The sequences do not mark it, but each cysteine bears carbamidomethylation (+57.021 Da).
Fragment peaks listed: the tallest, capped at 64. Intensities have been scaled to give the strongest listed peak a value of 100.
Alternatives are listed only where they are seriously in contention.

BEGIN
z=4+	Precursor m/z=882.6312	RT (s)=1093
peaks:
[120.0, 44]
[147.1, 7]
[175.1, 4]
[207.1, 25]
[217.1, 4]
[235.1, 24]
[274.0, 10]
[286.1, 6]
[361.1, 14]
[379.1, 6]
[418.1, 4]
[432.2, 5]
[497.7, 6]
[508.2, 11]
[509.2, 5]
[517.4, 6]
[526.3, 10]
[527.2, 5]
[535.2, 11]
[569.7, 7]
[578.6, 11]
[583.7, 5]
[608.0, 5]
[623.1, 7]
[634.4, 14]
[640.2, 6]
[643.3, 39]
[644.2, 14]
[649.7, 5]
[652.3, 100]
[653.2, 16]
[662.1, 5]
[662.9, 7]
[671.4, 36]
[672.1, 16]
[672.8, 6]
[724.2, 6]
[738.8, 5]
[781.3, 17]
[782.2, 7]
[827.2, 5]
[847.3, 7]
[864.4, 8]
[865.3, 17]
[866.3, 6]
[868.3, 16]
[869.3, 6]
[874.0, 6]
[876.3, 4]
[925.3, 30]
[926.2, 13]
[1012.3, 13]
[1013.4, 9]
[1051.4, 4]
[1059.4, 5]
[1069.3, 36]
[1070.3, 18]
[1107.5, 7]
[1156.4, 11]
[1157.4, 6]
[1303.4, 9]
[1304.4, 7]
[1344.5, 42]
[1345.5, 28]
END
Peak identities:
- 175.1: y1 +R
- 432.2: y3 +QE
- 274.0: y4++ +D
- 1107.5: y19++
- 738.8: y19+++
- 286.1: y2-H2O
- 671.4: y17-H2O+++
Best candidate: LYHLSVVDEEEPSTNNTSHEQEDDDPDQER
Match confidence: 90%
PTMs: none
Elemental formula: C144H215N41O63
Calculated monoisotopic mass: 3526.4880 Da
Mass error: +2.2 ppm
Protein: Aspartyl-tRNA synthetase, mitochondrial, isoform D (AspRS-m, M9PDL2)
Precursor neutral mass: 3526.496 Da
Order not shown by the fragments: L1-E11, P12-P26, Q28-E29

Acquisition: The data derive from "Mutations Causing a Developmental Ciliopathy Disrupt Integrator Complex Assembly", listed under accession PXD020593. Organisms in this study: Drosophila melanogaster and Homo sapiens. Protein cleavage by trypsin. Analysis was carried out on Orbitrap Fusion. Low-resolution MS/MS; allow 0.5 m/z on fragment masses.